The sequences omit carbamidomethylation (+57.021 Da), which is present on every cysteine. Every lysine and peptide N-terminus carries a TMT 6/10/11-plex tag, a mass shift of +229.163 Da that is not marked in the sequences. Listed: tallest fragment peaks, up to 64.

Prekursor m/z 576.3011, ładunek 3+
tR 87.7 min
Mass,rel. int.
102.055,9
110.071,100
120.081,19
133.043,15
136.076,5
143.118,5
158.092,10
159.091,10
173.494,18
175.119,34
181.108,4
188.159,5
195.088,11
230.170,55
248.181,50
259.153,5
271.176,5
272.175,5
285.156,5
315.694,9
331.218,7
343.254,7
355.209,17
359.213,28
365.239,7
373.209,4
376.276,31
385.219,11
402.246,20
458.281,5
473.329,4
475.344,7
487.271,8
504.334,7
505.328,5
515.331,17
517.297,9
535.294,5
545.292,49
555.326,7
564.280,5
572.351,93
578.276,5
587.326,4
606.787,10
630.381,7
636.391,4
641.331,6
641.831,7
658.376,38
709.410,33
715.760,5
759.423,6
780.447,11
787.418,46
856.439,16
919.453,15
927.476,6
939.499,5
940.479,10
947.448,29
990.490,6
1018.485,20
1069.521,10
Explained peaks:
* 175.12 = y1 +R
* 402.25 = y4 +GGI
* 515.33 = y5 +I
* 572.35 = y6 +G
* 709.41 = y7 +H
* 355.21 = y7++
* 780.45 = y8 +A
* 940.48 = y9 +C
* 1069.52 = y10 +E
* 359.21 = b1 +E
* 545.29 = b2 +W
* 658.38 = b3 +I
* 787.42 = b4 +E
* 947.45 = b5 +C
* 1018.49 = b6 +A
* 578.28 = b7++ +H
* 606.79 = b8++ +G
* 158.09 = y1-NH3
* 271.18 = y2-NH3
* 385.22 = y4-NH3
* 555.33 = y6-NH3
* 331.22 = a1
* 517.30 = a2
* 630.38 = a3
* 759.42 = a4
* 919.45 = a5
* 990.49 = a6
* 195.09 = internal HG
* 285.16 = internal GIGG
* 102.06 = immonium E
* 110.07 = immonium H
* 133.04 = immonium C(cam)
* 159.09 = immonium W
* 230.17 = cleaved tag
Best match: EWIECAHGIGGIR (firm, 99%)
Mods: only the fixed ones | Chemical formula: C73[13C]4H120N21[15N]O21S | Monoisotopic mass: 1725.8824 Da | Error: -0.5 ppm | Matched intensity: 73% | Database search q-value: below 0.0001 | Protein match: NADH dehydrogenase [ubiquinone] iron-sulfur protein 5 (NDUFS5, A0A4X1VX77) | Location: 39-51 | Precursor neutral mass: 1725.881 Da

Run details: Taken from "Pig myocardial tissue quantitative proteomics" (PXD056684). The origin of the sample is Sus scrofa domesticus. The sample: strain: Large White; material: myocardial tissue. Protease used: trypsin. The instrument in this experiment was Orbitrap Fusion; ions were fragmented by HCD.